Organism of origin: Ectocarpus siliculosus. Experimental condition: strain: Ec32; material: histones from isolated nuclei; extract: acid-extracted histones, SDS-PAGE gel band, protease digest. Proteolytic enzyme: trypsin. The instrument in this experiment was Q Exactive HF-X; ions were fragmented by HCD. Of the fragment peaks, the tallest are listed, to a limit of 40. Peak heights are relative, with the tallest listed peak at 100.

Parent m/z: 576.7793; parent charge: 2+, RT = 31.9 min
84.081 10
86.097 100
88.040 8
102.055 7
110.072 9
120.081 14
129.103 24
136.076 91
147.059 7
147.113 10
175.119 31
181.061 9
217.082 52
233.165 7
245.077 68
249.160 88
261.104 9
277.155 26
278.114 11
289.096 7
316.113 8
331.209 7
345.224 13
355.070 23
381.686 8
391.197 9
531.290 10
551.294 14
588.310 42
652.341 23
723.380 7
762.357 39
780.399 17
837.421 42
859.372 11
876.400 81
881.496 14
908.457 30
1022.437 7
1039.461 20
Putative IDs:
1. IYNC(+71.04)GGEGIR - 90%
Mods: propionamide on C4
Precursor mass error: +4.1 ppm
Share of listed intensity explained: 59%
Cleavages seen: 7 of 9
Protein match: NosD copper-binding protein (Esi_0395_0016, D7G073)
Position in protein: 186-195
Precursor neutral mass: 1151.544 Da
Peak assignments:
86.097 → immonium L/I
102.055 → immonium E
136.076 → immonium Y
175.119 → y(1)
249.160 → a(2)
277.155 → b(2)
278.114 → int YN
289.096 → int NC(+71.04)
345.224 → y(3)
381.686 → y(7)++
391.197 → b(3)
531.290 → y(5)
588.310 → y(6)
762.357 → y(7)
859.372 → y(8)-NH3
876.400 → y(8)
1022.437 → y(9)-NH3
1039.461 → y(9)